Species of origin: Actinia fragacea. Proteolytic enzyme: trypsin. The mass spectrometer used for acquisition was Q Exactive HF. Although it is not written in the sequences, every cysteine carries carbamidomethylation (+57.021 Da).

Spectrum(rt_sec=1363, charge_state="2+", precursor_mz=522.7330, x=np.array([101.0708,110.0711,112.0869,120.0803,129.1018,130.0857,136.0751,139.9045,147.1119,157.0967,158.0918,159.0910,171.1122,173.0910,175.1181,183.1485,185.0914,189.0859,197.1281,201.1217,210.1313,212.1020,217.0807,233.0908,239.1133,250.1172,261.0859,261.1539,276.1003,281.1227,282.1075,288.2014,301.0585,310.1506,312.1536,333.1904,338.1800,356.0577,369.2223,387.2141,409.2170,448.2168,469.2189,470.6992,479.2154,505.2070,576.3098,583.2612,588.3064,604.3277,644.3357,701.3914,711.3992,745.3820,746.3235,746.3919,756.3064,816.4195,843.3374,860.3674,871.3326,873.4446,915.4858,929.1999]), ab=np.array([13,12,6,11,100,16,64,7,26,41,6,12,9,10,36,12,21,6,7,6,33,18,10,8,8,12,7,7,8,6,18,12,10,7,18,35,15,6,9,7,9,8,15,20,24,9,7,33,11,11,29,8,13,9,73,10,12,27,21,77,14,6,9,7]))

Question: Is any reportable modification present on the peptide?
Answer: No, none.

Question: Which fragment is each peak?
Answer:
m/z 175.1181: y1
m/z 338.1800: y2
m/z 469.2189: y3
m/z 583.2612: y4
m/z 746.3235: y5
m/z 860.3674: y6
m/z 479.2154: y7²⁺
m/z 185.0914: b2
m/z 158.0918: y1-NH3
m/z 843.3374: y6-NH3
m/z 470.6992: y7-NH3²⁺
m/z 281.1227: b3-H2O
m/z 282.1075: b3-NH3
m/z 157.0967: a2
m/z 212.1020: int(PN)
m/z 112.0869: immonium R-NH3
m/z 136.0751: immonium Y

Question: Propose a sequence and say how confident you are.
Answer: SPNYNMYR
How sure: 0.99
Another precursor seems to contribute: KVATPVDWK [z=2] - y1 147.1119, y2 333.1904, y3 448.2168, y5 644.3357, b7 711.3992, y6 745.3820, y7 816.4195, y8 915.4858